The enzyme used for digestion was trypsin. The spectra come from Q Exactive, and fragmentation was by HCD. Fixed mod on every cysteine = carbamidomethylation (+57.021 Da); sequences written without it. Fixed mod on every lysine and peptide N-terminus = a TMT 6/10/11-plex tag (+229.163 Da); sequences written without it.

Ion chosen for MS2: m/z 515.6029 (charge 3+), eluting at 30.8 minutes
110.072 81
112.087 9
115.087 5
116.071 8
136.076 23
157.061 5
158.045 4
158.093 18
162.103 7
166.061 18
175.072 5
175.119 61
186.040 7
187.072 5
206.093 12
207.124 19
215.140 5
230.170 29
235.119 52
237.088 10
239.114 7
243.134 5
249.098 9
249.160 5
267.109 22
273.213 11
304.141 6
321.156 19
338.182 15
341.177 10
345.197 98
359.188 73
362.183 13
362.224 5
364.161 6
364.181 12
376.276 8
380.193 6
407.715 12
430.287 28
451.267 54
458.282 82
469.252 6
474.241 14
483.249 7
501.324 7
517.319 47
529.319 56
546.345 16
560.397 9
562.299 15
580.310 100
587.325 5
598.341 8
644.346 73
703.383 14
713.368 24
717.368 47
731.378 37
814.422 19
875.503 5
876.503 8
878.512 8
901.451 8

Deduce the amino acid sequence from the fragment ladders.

Precursor (3+) at m/z 515.6029: neutral mass 1543.787 Da.

y series read C-terminus first; origin at water plus a proton (19.018):
y1 175.119: +156.101 = R
y2 338.182: +163.063 = Y
y3 451.267: +113.085 = L/I
y4 580.310: +129.043 = E
y5 717.368: +137.058 = H
y6 814.422: +97.054 = P
y7 901.451: +87.029 = S
From the last y ion to the whole peptide (MH+): 643.34 = an unassigned stretch

The b series is read from the N-terminus and starts from a proton (1.007):
b1 345.197: +344.190 = D with the terminal +229.16
b2 458.282: +113.085 = L/I
b3 529.319: +71.037 = A
b4 644.346: +115.027 = tentatively D
b5 731.378: +87.032 = S

Reading, N- to C-terminus: DLA<115.027>SPHELYR (unresolved stretches are given as masses). L stands for leucine or isoleucine, which have the same mass.

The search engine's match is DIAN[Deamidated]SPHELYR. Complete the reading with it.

- N[Deamidated]: calculated 115.027, observed 115.027
Total: 1543.783 Da calculated, 1543.787 Da from the precursor.

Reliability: 0.99
Peak assignments:
y4+ 580.31
b1+ 345.20
b2+ 458.28
immonium H 110.07
b4+ 644.35
y5++ 359.19
y1+ 175.12
b3+ 529.32
y3+ 451.27
internal PH 235.12
y5+ 717.37
b5+ 731.38
tag ion 230.17
a2+ 430.29
b5-H2O+ 713.37
immonium Y 136.08
internal HE 267.11
y2-NH3+ 321.16
internal PH-CO 207.12
y6+ 814.42
y1-NH3+ 158.09
y4-H2O+ 562.30
y2+ 338.18
a5+ 703.38
b7-H2O++ 474.24
internal HEL-H2O 362.18
y6++ 407.72
internal HE-H2O 249.10
immonium R-NH3 112.09
y7+ 901.45
b7++ 483.25
a3+ 501.32
internal HE-CO 239.11
internal HEL 380.19
internal PHE 364.16
internal AN[Deamidated] 187.07
internal EL-CO 215.14
internal EL 243.13